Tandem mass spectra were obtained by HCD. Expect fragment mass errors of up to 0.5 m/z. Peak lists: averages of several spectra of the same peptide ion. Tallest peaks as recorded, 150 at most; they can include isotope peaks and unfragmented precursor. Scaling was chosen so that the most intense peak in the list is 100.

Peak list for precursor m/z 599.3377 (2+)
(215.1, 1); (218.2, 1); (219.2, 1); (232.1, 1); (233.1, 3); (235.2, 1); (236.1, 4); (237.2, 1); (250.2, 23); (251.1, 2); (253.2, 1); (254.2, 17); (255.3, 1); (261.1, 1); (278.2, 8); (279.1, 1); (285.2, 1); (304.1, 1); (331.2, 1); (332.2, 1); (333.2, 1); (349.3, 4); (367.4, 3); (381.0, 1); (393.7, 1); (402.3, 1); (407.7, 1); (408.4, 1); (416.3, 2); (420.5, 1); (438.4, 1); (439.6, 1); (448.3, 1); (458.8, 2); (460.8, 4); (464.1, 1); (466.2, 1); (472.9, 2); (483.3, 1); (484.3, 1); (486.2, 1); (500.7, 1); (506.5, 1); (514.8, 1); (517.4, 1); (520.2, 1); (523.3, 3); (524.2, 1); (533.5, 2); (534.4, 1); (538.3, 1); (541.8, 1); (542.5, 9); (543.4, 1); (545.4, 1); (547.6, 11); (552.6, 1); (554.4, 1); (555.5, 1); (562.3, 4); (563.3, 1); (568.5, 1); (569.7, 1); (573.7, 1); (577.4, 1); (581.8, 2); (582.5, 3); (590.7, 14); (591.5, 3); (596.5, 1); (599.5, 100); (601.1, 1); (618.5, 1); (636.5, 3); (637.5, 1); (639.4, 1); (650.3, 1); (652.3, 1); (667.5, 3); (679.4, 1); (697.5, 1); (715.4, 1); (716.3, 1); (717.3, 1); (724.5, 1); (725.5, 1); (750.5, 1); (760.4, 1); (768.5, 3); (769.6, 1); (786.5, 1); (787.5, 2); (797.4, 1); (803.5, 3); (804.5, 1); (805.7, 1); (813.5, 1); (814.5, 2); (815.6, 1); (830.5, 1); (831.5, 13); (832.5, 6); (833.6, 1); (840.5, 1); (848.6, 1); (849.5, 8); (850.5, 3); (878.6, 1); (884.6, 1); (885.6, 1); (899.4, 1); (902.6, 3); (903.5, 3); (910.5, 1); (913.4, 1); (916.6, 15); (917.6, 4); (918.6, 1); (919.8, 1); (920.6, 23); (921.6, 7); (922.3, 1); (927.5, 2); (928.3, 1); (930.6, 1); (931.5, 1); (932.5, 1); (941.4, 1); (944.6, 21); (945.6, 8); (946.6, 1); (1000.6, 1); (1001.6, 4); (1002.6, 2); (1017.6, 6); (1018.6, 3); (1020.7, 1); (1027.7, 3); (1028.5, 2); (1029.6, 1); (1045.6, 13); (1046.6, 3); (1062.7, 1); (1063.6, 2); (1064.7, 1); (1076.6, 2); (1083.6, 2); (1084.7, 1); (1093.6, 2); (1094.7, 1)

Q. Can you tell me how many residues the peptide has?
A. The peptide has 11 residues.

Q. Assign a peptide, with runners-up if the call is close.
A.
* NYAGRPTAL[+6.0201]TK: 0.99

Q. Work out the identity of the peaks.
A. {"250.2": "a2", "261.1": "b2-17", "278.2": "b2", "331.2": "b3-18", "332.2": "b3-17", "367.4": "y3", "438.4": "y4", "460.8": "y9^2+", "542.5": "y10^2+", "562.3": "b5", "563.3": "b5 isotope", "590.7": "precursor-18^2+", "618.5": "y6-18", "636.5": "y6", "637.5": "y6 isotope", "760.4": "b7", "803.5": "a8", "813.5": "b8-18", "814.5": "b8-17", "815.6": "b8-17 isotope", "831.5": "b8", "849.5": "y8", "850.5": "y8 isotope", "902.6": "y9-18", "920.6": "y9", "921.6": "y9 isotope", "1083.6": "y10", "1084.7": "y10 isotope"}

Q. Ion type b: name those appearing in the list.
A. b2, b5, b7 and b8.